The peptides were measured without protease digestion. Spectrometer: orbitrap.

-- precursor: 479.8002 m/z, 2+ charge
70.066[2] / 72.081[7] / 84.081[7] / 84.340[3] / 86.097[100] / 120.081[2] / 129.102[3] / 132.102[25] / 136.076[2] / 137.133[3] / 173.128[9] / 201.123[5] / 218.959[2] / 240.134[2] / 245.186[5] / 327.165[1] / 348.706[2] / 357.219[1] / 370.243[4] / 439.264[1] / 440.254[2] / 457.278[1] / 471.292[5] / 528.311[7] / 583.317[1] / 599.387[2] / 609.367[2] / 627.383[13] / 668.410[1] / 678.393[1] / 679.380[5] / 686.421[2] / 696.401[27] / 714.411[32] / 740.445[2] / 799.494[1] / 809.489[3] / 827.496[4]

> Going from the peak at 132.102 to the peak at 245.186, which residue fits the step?
The match is leucine or isoleucine (L/I): gap 113.084, residue mass 113.084.

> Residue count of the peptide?
Number of residues: 9.

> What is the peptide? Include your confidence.
KQITGVSIL 0.99

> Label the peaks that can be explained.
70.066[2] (?) / 72.081[7] (imm V) / 84.081[7] (imm K-NH3) / 84.340[3] (?) / 86.097[100] (imm L/I) / 120.081[2] (?) / 129.102[3] (?) / 132.102[25] (y1+) / 136.076[2] (?) / 137.133[3] (?) / 173.128[9] (internal-SI-CO) / 201.123[5] (internal-SI) / 218.959[2] (?) / 240.134[2] (b2-NH3+) / 245.186[5] (y2+) / 327.165[1] (?) / 348.706[2] (b7-H2O++) / 357.219[1] (?) / 370.243[4] (b3+) / 439.264[1] (?) / 440.254[2] (?) / 457.278[1] (?) / 471.292[5] (b4+) / 528.311[7] (b5+) / 583.317[1] (?) / 599.387[2] (a6+) / 609.367[2] (b6-H2O+) / 627.383[13] (b6+) / 668.410[1] (?) / 678.393[1] (?) / 679.380[5] (?) / 686.421[2] (a7+) / 696.401[27] (b7-H2O+) / 714.411[32] (b7+) / 740.445[2] (?) / 799.494[1] (?) / 809.489[3] (b8-H2O+) / 827.496[4] (b8+)

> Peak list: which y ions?
y1 and y2.

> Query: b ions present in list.
b3, b4, b5, b6, b7 and b8.

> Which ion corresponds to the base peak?
Ion: imm L/I. m/z: 86.097. Corresponds to the immonium ion of leucine or isoleucine.